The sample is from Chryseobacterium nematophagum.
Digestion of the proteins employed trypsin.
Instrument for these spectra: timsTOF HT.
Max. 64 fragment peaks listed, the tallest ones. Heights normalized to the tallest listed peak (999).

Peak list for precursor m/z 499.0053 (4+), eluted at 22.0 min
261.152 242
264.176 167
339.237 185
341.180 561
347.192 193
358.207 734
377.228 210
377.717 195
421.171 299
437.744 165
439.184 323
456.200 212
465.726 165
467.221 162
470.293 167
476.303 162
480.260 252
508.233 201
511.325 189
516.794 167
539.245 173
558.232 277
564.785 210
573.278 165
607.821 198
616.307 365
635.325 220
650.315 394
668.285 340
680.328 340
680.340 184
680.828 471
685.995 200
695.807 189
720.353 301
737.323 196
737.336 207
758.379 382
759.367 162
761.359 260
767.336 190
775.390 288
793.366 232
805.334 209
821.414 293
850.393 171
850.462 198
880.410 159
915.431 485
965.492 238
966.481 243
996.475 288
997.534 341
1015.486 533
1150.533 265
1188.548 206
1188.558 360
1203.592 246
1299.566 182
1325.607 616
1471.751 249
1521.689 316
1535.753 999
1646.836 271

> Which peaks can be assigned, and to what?
| m/z | ion |
|---|---|
| 261.152 | y2 |
| 339.237 | KPL internal |
| 341.180 | y3-NH3 |
| 358.207 | y3 |
| 421.171 | QEY internal |
| 508.233 | PLHC[+57.0215] internal |
| 558.232 | HQEY internal |
| 616.307 | b15+++ |
| 650.315 | y5 |
| 758.379 | PLHC[+57.0215]IH internal |
| 759.367 | y12-H2O++ |
| 761.359 | y6-NH3 |
| 915.431 | y7 |
| 965.492 | b8 |
| 1188.548 | y9 |
| 1325.607 | y10 |
| 1535.753 | y12 |
| 1646.836 | y13-NH3 |

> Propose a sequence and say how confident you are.
LSEKPLHC[+57.0215]IHQEYPNK [99%]

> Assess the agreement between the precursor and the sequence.
The computed m/z is 499.0045; the error is therefore +1.7 ppm.

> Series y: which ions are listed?
y2, y3, y5, y7, y9, y10 and y12.

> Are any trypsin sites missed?
Count: 0.

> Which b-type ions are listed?
b8 and b15.